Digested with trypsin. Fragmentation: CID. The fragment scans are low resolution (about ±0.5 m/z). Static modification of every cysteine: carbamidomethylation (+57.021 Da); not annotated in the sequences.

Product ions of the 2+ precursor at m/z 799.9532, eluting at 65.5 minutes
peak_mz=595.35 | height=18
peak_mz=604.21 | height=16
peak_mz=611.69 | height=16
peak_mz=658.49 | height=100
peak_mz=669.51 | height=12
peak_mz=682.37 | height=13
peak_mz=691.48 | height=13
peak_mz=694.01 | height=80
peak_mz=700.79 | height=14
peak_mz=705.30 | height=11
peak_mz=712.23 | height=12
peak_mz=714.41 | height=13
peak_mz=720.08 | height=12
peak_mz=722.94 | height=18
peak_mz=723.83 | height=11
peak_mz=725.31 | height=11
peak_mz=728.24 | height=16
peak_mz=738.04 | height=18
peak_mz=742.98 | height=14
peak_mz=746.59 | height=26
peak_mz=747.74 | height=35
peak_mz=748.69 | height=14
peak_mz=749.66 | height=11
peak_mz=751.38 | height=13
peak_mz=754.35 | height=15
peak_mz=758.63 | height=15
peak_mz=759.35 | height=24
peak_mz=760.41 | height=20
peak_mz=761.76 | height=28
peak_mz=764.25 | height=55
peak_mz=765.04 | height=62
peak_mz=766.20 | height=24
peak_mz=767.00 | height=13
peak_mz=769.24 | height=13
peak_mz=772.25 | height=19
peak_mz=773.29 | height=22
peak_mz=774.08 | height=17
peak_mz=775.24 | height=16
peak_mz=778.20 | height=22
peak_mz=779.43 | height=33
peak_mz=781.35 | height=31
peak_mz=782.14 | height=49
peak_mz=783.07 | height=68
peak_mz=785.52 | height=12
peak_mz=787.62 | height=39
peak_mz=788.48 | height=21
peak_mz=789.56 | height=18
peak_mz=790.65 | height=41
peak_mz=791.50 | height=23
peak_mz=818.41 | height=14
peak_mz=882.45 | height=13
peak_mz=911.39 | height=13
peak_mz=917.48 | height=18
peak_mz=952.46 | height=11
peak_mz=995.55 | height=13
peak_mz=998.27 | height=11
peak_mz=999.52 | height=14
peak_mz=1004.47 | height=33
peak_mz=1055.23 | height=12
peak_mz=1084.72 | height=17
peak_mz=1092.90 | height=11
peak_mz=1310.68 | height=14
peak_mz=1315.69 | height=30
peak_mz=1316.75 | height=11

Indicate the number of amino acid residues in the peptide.
Residues: 16.

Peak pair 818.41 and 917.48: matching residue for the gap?
For a gap of 99.07, the match is valine (V), with residue mass 99.07.

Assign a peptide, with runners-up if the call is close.
#1 LVAPDVSVLTSDAAIK	confident

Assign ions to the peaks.
604.21 y6
705.30 y7
818.41 y8
917.48 y9
1004.47 y10
1315.69 y13
658.49 y13++
694.01 y14++
595.35 b6
682.37 b7
781.35 b8
995.55 b10
790.65 prec-H2O++
1316.75 y13 13C

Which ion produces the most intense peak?
It is y13++ at m/z 658.49: the last 13 residues (PDVSVLTSDAAIK), charge 2+.

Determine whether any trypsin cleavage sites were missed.
No.